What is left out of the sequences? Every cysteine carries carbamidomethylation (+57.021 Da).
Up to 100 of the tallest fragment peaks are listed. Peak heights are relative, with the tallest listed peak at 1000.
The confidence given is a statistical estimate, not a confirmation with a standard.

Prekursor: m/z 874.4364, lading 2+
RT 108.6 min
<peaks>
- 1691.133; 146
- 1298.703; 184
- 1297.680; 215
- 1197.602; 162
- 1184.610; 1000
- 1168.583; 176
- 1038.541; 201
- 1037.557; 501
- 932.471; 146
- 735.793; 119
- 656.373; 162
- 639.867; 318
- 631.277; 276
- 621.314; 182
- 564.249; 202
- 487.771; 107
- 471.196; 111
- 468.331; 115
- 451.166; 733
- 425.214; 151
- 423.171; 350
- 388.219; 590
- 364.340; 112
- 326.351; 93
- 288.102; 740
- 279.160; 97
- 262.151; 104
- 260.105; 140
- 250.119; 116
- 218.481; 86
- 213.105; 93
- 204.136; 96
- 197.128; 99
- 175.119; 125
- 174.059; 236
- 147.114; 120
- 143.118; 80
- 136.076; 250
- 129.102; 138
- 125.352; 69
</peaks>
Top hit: (+42.01)-MNYIFGNNTLLYSR (very high, 99%)
PTMs: acetylation on the N-terminus
Elemental formula: C79H118N20O23S
Explained intensity: 47%
Cleavages seen: 7 of 13
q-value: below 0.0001
Source protein: Discs large MAGUK scaffold protein 1 (Dlg1, D3Z3B8)
Protein positions: 1-14
Taxon: Mus musculus
Measured neutral mass: 1746.858 Da
Peaks accounted for: 136.076 is imm(Y), 174.059 is b1, 175.119 is y1, 260.105 is a2, 262.151 is y2, 288.102 is b2, 423.171 is a3, 425.214 is y3, 451.166 is b3, 564.249 is b4, 1184.610 is y10, 1297.680 is y11

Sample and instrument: The sample was sourced from Mus musculus. Sample conditions: material: brain tryptic digest; dose: 100 ng peptide injected. The proteins were cleaved with trypsin. The instrument in this experiment was Q Exactive; ions were fragmented by HCD.